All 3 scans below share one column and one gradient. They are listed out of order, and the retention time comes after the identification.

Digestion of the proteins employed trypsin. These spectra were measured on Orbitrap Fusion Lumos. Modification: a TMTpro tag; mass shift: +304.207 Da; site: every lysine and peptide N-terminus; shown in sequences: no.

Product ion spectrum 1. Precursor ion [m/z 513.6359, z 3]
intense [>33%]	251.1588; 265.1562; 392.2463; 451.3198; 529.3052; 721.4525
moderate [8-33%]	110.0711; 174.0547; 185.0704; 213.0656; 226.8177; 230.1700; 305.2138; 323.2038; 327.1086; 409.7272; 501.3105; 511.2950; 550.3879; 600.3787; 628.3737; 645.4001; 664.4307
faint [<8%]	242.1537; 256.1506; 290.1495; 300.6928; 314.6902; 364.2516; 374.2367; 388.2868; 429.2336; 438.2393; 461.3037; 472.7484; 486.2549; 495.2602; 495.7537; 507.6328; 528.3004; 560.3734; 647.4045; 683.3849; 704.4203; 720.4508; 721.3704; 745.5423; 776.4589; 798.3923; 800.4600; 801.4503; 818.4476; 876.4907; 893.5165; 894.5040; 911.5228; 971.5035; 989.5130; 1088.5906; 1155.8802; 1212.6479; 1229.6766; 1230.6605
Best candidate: SHVW(+3.99)GNVK (probable, 90%)
Annotation:
- imm(H), 110.0711
- b2-H2O^2, 256.1506
- b2^2, 265.1562
- int. VW(+3.99), 290.1495
- cleaved tag, 305.2138
- b3^2, 314.6902
- a1, 364.2516
- b1, 392.2463
- b4^2, 409.7272
- b5-H2O^2, 429.2336
- b5^2, 438.2393
- y1, 451.3198
- b6-H2O^2, 486.2549
- b6^2, 495.2602
- a2, 501.3105
- p-H2O^3, 507.6328
- b2-H2O, 511.2950
- b2, 529.3052
- y2, 550.3879
- a3, 600.3787
- b3, 628.3737
- y3-NH3, 647.4045
- y3, 664.4307
- y4-NH3, 704.4203
- y4, 721.4525
- b4, 818.4476
- y5-NH3, 894.5040
- y5, 911.5228
- b6-H2O, 971.5035
- b6, 989.5130
- b7, 1088.5906
tR = 46.2 min

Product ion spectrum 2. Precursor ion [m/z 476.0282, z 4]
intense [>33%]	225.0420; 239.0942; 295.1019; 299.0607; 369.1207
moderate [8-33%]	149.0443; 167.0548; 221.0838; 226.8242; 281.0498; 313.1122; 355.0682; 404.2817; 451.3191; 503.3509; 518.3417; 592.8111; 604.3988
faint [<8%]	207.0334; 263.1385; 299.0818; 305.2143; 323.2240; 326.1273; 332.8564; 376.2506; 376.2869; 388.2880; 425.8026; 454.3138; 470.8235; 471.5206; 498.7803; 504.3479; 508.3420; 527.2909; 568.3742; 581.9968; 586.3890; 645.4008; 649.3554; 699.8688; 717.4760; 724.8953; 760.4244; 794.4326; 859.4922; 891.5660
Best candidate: VVTIMGHVDHGK (secure, 99%)
Annotation:
- cleaved tag, 305.2143
- y6^3, 332.8564
- a1, 376.2869
- b1, 404.2817
- y1, 451.3191
- p-H2O^4, 471.5206
- y6^2, 498.7803
- b2, 503.3509
- y2, 508.3420
- y7^2, 527.2909
- b3-H2O, 586.3890
- y8^2, 592.8111
- b3, 604.3988
- y3, 645.4008
- y9^2, 649.3554
- y10^2, 699.8688
- b4, 717.4760
- y4, 760.4244
- y5, 859.4922
tR = 58.7 min

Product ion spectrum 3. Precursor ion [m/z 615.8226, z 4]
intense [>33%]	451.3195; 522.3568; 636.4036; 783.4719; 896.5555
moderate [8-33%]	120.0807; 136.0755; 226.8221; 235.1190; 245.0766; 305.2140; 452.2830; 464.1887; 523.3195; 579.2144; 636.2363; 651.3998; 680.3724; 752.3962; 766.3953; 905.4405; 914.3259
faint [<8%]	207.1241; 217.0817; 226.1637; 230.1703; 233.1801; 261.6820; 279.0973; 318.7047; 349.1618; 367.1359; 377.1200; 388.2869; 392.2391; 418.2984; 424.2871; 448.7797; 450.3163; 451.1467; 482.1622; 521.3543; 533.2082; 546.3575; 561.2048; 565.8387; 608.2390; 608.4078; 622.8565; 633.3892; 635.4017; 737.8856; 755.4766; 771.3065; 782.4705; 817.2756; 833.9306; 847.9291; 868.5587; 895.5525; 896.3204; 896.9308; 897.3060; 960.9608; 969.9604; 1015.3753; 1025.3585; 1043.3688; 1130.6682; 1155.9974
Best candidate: FAIFIPHNDN(+0.98)GYDEAK (secure, 98%)
Annotation:
- imm(F), 120.0807
- imm(Y), 136.0755
- int. PH-CO, 207.1241
- int. DE-CO, 217.0817
- y1^2, 226.1637
- int. PH, 235.1190
- int. DE, 245.0766
- y2^2, 261.6820
- int. YD, 279.0973
- cleaved tag, 305.2140
- int. PHN, 349.1618
- int. HND, 367.1359
- a1, 424.2871
- int. DN(+0.98)GY, 451.1467
- y1, 451.3195
- b1, 452.2830
- int. PHND, 464.1887
- int. HNDN(+0.98), 482.1622
- y2, 522.3568
- b2, 523.3195
- b7^2, 565.8387
- int. PHNDN(+0.98), 579.2144
- a3, 608.4078
- b8^2, 622.8565
- y3-H2O, 633.3892
- int. PHNDN(+0.98)G, 636.2363
- b3, 636.4036
- y3, 651.3998
- b9^2, 680.3724
- b10^2, 737.8856
- a4, 755.4766
- b11^2, 766.3953
- b4, 783.4719
- b12^2, 847.9291
- a5, 868.5587
- b5, 896.5555
- b13-NH3^2, 896.9308
- b13^2, 905.4405
- b14-H2O^2, 960.9608
- b14^2, 969.9604
- b7, 1130.6682
tR = 81.3 min